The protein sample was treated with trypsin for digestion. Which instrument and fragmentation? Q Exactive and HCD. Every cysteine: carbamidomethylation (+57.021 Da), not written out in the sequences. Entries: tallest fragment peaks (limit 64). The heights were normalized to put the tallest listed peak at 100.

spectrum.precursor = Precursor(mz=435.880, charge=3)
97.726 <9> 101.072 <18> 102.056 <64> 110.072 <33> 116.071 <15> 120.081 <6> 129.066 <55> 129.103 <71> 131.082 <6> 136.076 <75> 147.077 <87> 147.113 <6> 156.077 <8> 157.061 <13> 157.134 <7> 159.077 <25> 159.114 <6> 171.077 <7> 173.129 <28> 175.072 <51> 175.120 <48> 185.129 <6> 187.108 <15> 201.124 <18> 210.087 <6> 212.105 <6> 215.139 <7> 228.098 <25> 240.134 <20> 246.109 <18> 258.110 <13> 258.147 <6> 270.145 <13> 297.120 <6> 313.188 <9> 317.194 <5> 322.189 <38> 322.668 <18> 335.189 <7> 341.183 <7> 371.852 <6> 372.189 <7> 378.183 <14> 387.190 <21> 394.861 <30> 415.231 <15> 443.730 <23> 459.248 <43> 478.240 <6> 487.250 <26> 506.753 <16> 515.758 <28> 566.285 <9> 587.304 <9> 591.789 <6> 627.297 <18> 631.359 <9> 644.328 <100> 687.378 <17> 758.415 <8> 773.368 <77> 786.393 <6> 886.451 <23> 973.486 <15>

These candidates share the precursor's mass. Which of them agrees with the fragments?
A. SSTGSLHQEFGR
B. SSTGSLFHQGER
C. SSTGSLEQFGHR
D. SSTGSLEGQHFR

D

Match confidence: confident, 99%
Peaks accounted for: 101.07 imm(Q); 102.06 imm(E); 110.07 imm(H); 120.08 imm(F); 131.08 internal TG-CO; 147.08 a(2); 157.06 b(2)-H2O; 159.08 internal TG; 173.13 internal SL-CO; 175.07 b(2); 175.12 y(1); 201.12 internal SL; 228.10 internal STG-H2O; 240.13 internal GSL-H2O; 246.11 internal STG; 258.11 b(3)-H2O; 258.15 internal GSL; 322.19 y(2); 322.67 y(5)^2+; 378.18 y(6)-H2O^2+; 387.19 y(6)^2+; 443.73 y(7)^2+; 459.25 y(3); 478.24 y(8)-H2O^2+; 487.25 y(8)^2+; 506.75 y(9)-H2O^2+; 515.76 y(9)^2+; 566.29 y(10)^2+; 587.30 y(4); 627.30 y(5)-NH3; 644.33 y(5); 773.37 y(6); 886.45 y(7); 973.49 y(8)